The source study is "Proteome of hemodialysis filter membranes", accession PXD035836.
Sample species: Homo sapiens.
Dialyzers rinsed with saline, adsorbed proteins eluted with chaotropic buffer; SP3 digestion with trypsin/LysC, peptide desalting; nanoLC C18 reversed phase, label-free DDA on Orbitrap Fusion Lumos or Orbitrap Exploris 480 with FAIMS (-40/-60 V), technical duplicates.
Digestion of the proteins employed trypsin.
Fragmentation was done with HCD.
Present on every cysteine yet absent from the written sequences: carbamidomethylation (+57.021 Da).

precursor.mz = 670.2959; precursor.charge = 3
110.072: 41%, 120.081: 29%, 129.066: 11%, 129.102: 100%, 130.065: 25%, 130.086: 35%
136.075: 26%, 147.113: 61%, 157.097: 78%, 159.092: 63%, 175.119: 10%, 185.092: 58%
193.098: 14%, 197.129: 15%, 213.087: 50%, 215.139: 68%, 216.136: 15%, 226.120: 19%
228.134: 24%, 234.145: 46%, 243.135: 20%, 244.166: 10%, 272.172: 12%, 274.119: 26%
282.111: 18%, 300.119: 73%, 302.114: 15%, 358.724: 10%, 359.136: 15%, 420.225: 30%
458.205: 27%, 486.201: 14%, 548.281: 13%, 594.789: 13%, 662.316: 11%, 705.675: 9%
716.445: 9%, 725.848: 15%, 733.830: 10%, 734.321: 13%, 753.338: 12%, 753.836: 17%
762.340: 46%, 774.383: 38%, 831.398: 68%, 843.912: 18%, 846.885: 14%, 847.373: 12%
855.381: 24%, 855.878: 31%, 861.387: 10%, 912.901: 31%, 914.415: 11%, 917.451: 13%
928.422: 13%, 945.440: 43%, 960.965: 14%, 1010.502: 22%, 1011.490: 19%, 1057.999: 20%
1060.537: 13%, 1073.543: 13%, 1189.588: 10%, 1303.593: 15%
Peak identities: 129.102 is y1-18 | 130.086 is y1-17 | 136.075 is imm. Y | 147.113 is y1 | 157.097 is a2 | 159.092 is imm. W | 185.092 is b2 | 213.087 is PD internal | 216.136 is y2-18 | 234.145 is y2 | 274.119 is WS internal | 282.111 is b3-18 | 300.119 is b3 | 302.114 is DW internal | 359.136 is DWG internal | 420.225 is y3 | 458.205 is a4 | 486.201 is b4 | 548.281 is y4 | 594.789 is y10^2 | 733.830 is y12^2 | 753.338 is y13-18^2 | 753.836 is y13-17^2 | 762.340 is y13^2 | 774.383 is y6 | 831.398 is y7 | 846.885 is y14-17^2 | 855.381 is y14^2 | 855.878 is y14^2 13C | 912.901 is y15^2 | 928.422 is y8-17 | 945.440 is y8 | 1073.543 is y9 | 1303.593 is y11
Peptide call: SPDWGYDDKNGPEQWSK
P(correct): 99%
Mass error: +3.0 ppm
Bonds covered: 14 of 16
Source protein: Carbonic anhydrase 1 (CA1, P00915)
Residues: 3-19
Taxon: Homo sapiens
Peptide ends: one end was not made by the enzyme
Order not fixed by the main ion series: S1-P2, P12-E13